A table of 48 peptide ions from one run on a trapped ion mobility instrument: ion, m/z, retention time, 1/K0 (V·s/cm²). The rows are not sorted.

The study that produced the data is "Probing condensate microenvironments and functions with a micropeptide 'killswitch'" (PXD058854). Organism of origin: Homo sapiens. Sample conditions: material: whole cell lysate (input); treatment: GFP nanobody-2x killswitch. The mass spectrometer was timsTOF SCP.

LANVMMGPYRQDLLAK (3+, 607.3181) RT 38.7 min; 1/K0 = 0.840
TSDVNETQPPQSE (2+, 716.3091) RT 13.9 min; 1/K0 = 0.951
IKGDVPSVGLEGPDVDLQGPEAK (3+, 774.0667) RT 38.0 min; 1/K0 = 0.954
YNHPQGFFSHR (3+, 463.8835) RT 18.2 min; 1/K0 = 0.755
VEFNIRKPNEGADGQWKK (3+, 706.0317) RT 23.4 min; 1/K0 = 0.914
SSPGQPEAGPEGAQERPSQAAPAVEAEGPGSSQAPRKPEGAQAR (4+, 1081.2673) RT 19.5 min; 1/K0 = 1.126
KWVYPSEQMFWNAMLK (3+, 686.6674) RT 53.2 min; 1/K0 = 0.856
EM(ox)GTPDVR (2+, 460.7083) RT 15.8 min; 1/K0 = 0.780
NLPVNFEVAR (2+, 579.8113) RT 37.3 min; 1/K0 = 0.877
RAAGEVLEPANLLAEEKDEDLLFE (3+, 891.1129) RT 51.9 min; 1/K0 = 0.977
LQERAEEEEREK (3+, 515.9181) RT 10.9 min; 1/K0 = 0.813
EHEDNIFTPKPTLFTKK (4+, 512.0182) RT 31.7 min; 1/K0 = 0.788
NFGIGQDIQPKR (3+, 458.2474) RT 25.8 min; 1/K0 = 0.778
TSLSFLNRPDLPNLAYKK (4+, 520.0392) RT 41.2 min; 1/K0 = 0.815
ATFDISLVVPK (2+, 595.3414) RT 47.6 min; 1/K0 = 0.948
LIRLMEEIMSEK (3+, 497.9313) RT 45.6 min; 1/K0 = 0.769
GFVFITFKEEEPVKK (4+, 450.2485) RT 39.6 min; 1/K0 = 0.759
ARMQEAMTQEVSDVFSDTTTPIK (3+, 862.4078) RT 45.4 min; 1/K0 = 0.975
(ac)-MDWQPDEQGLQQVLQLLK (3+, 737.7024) RT 64.3 min; 1/K0 = 0.943
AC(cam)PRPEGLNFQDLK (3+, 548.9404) RT 32.0 min; 1/K0 = 0.794
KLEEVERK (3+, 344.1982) RT 10.9 min; 1/K0 = 0.663
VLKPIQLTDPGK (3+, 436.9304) RT 28.6 min; 1/K0 = 0.800
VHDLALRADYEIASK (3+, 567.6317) RT 28.0 min; 1/K0 = 0.795
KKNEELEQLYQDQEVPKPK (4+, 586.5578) RT 26.0 min; 1/K0 = 0.870
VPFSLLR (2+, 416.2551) RT 38.9 min; 1/K0 = 0.779
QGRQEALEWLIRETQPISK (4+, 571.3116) RT 44.5 min; 1/K0 = 0.847
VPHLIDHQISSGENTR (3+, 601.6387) RT 20.7 min; 1/K0 = 0.856
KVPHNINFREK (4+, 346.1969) RT 14.0 min; 1/K0 = 0.667
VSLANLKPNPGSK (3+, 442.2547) RT 24.8 min; 1/K0 = 0.764
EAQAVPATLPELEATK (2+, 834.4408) RT 37.7 min; 1/K0 = 1.083
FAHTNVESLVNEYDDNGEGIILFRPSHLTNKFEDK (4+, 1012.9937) RT 47.2 min; 1/K0 = 1.066
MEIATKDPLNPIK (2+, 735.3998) RT 32.2 min; 1/K0 = 1.036
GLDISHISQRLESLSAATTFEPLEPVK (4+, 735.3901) RT 56.0 min; 1/K0 = 0.956
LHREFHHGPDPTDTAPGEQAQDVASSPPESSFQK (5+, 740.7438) RT 24.0 min; 1/K0 = 0.993
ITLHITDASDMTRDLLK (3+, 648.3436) RT 43.9 min; 1/K0 = 0.924
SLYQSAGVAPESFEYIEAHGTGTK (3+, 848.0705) RT 40.4 min; 1/K0 = 1.074
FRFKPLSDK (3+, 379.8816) RT 22.8 min; 1/K0 = 0.720
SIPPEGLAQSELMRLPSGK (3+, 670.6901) RT 41.8 min; 1/K0 = 0.906
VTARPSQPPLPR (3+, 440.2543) RT 18.7 min; 1/K0 = 0.808
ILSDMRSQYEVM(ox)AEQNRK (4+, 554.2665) RT 28.2 min; 1/K0 = 0.828
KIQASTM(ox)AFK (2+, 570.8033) RT 20.4 min; 1/K0 = 0.908
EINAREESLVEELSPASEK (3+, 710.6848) RT 37.3 min; 1/K0 = 0.963
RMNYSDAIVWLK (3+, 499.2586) RT 41.4 min; 1/K0 = 0.801
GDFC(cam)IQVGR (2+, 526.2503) RT 29.6 min; 1/K0 = 0.834
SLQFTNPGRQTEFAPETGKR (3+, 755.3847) RT 28.1 min; 1/K0 = 0.978
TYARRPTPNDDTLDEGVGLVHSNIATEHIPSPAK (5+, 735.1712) RT 36.1 min; 1/K0 = 0.990
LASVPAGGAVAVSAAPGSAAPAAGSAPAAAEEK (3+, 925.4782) RT 33.1 min; 1/K0 = 1.252
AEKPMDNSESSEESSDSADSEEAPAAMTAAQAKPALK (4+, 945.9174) RT 26.2 min; 1/K0 = 1.108